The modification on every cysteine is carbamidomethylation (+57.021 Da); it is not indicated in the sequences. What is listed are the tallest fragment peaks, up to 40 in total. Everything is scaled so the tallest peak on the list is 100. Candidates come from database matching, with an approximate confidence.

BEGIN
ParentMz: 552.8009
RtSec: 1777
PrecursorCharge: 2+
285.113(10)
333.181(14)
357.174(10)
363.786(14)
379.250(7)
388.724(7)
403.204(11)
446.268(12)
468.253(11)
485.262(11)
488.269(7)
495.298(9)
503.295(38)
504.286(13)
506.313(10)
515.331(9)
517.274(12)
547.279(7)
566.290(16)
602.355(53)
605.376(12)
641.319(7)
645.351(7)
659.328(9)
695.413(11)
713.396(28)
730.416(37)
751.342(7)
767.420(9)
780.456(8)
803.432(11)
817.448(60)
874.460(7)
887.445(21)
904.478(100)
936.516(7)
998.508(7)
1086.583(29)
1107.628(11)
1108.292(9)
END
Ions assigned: 333.181 -> y(3); 357.174 -> b(4)-H2O; 446.268 -> y(4); 503.295 -> y(5); 602.355 -> y(6); 641.319 -> b(7)-H2O; 659.328 -> b(7); 713.396 -> y(7)-NH3; 730.416 -> y(7); 817.448 -> y(8); 887.445 -> y(9)-NH3; 904.478 -> y(9)
Peptide call: SLSSQVGLASR
Match confidence: almost certain
Other possibilities: none
Monoisotopic mass: 1103.5935 Da | Precursor error: -5.6 ppm | Intensity explained: 57% | Backbone bonds with an ion: 7 of 10 | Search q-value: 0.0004 | Order not fixed by the main ion series: S1-L2, A9-R11

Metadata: Digest: trypsin. The instrument used was timsTOF Pro.